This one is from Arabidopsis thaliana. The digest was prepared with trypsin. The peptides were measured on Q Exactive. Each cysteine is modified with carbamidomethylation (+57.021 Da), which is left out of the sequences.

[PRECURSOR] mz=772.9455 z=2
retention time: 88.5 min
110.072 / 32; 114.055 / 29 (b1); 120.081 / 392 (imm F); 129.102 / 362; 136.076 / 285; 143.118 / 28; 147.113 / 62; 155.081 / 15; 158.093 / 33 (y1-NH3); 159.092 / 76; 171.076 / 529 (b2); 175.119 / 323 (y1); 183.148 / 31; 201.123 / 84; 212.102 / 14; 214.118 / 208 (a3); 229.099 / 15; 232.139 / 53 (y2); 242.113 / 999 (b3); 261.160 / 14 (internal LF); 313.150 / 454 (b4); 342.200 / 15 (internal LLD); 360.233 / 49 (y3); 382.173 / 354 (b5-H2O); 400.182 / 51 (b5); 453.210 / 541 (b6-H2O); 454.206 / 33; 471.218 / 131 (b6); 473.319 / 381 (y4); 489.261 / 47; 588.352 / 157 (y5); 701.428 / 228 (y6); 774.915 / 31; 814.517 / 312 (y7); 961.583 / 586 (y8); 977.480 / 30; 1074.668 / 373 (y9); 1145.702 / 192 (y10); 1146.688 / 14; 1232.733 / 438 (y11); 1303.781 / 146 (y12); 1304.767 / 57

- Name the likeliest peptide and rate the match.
  (ac)-AGAASALFLLDIKGR
Estimated probability: 0.99

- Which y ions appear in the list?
  y1, y2, y3, y4, y5, y6, y7, y8, y9, y10, y11 and y12.